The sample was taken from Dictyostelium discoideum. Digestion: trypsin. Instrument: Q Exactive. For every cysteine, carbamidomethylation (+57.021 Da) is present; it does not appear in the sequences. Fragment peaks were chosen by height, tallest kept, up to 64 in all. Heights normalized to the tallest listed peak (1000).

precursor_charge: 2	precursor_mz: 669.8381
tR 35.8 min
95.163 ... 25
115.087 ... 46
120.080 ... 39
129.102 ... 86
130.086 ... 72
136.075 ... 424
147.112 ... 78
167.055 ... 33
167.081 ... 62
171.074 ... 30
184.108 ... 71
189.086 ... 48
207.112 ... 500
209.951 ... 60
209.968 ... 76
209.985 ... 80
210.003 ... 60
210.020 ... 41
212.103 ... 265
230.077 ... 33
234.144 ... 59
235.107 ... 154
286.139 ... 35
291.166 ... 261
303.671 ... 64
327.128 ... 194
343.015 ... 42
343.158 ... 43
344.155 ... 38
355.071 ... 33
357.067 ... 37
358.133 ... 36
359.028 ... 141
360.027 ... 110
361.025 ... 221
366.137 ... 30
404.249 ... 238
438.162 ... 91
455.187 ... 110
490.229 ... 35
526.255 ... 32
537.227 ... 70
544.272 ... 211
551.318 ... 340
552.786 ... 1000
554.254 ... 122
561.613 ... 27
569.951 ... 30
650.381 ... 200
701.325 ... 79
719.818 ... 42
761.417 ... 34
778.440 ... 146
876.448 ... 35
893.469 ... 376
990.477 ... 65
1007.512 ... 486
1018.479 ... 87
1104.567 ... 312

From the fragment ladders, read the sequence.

The 2+ precursor ion, m/z 669.8381, has neutral mass 1337.662 Da.

Beginning at water plus a proton (19.018), read the y ions from the C-terminus:
y1 147.112: +128.094 = K
y2 234.144: +87.032 = S
y3 291.166: +57.022 = G
y4 404.249: +113.083 = L/I
y5 551.318: +147.069 = F
y6 650.381: +99.063 = V
y7 778.440: +128.059 = Q
y8 893.469: +115.029 = D
y9 1007.512: +114.043 = N
y10 1104.567: +97.055 = P
The gap from the last y ion to the whole peptide (MH+) is 234.10, which corresponds to a gap that could be A + Y, or F + S, or H + P

From these steps alone: (234.10 Da)PNDQVFLGSK. Each L may be isoleucine.

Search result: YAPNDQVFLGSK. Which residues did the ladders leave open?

- YA: calculated 234.100, observed 234.10
Peptide mass: 1337.662 Da (calculated).

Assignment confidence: very high
Explained peaks: 552.786 = y10^2; 207.112 = a2; 1007.512 = y9; 136.075 = imm(Y); 893.469 = y8; 551.318 = y5; 1104.567 = y10; 212.103 = int(PN); 291.166 = y3; 404.249 = y4; 544.272 = y10-NH3^2; 650.381 = y6; 327.128 = int(PND); 235.107 = b2; 778.440 = y7; 554.254 = int(PNDQV); 455.187 = int(PNDQ); 129.102 = y1-H2O; 701.325 = int(PNDQVF); 147.112 = y1; 130.086 = y1-NH3; 184.108 = int(PN-CO); 990.477 = y9-NH3; 234.144 = y2; 343.158 = int(DQV); 120.080 = imm(F); 358.133 = int(NDQ); 490.229 = int(DQVF); 876.448 = y8-NH3; 761.417 = y7-NH3; 230.077 = int(ND)